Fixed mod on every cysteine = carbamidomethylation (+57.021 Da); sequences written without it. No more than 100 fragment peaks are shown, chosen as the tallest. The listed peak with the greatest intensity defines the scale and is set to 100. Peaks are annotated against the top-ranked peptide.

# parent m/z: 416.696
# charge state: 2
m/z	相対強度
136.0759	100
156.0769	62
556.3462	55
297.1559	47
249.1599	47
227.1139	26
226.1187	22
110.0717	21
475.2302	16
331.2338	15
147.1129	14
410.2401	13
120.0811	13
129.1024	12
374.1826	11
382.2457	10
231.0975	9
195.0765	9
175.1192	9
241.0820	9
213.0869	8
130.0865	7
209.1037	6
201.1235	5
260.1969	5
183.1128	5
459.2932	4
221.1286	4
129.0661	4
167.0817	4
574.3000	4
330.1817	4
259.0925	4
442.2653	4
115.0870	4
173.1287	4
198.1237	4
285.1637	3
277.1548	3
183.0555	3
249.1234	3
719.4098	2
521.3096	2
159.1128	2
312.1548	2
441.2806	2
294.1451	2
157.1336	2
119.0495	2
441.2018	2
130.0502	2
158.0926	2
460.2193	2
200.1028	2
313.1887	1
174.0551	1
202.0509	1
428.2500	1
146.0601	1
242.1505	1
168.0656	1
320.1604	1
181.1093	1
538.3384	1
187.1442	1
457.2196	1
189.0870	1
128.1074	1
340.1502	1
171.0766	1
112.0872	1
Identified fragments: 110.0717 is imm. H | 120.0811 is imm. F | 156.0769 is y1 | 209.1037 is y2-H2O | 227.1139 is y2 | 231.0975 is a2 | 241.0820 is b2-H2O | 259.0925 is b2 | 320.1604 is int(TFA) | 340.1502 is b3-H2O | 374.1826 is y3 | 441.2018 is b4-H2O | 457.2196 is y4-H2O | 475.2302 is y4 | 574.3000 is y5
ID: EEVTFAH, probability 99%
Mods: none; Molecular formula: C37H53N9O13; Monoisotopic mass: 831.3763 Da; Share of listed intensity explained: 28%; Cleavages seen: 5 of 6; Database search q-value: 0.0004; Termini: one end was not made by the enzyme

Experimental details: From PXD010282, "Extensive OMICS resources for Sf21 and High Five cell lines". Species listed for the study: Spodoptera frugiperda and Trichoplusia ni. Sample conditions: strain: Sf21; material: cells; extract: tryptic peptides, high pH reversed-phase prefractionated; method: MaxQuant Andromeda peak list, HCD FTMS. Protease used: trypsin. Fragment m/z values are singly charged equivalents where a charge could be assigned, and as recorded otherwise.